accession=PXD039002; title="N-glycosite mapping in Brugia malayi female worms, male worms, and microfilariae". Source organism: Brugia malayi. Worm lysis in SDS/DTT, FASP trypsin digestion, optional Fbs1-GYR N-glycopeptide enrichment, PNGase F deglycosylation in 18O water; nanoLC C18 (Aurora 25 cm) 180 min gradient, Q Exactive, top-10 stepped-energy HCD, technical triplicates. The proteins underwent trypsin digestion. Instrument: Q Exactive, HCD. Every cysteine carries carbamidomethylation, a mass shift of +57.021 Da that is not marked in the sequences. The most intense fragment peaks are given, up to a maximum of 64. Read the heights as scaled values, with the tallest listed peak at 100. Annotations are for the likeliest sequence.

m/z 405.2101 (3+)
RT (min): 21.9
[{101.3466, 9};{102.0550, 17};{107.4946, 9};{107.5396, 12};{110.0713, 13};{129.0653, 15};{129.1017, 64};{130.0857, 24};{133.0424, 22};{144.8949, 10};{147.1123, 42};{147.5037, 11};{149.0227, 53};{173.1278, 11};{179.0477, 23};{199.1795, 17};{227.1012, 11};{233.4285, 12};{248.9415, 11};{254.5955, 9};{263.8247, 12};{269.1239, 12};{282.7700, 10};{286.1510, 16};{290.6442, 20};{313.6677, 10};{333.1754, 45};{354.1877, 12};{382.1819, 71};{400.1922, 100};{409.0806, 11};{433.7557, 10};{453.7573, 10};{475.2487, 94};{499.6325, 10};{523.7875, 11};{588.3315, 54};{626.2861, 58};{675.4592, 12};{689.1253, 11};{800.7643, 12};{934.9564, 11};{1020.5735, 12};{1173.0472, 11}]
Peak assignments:
147.1123	y1
333.1754	y3
475.2487	y5
588.3315	y6
286.1510	b2
400.1922	b3
626.2861	b5
129.1017	y1-H2O
130.0857	y1-NH3
269.1239	b2-NH3
382.1819	b3-H2O
102.0550	a1
129.0653	int AG
227.1012	int PE
Best match: ERNPELAAGEK [confident]
Mods: none | Formula: C50H84N16O19 | Theoretical neutral mass: 1212.6099 Da | Mass error: -1.1 ppm | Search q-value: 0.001 | Protein match: Eukaryotic translation initiation factor 2 subunit 2 (Bma-iftb-1, A0A0K0JG92) | Position in protein: 105-115 | Order taken from the database: E1-R2, P4-E5, G9-E10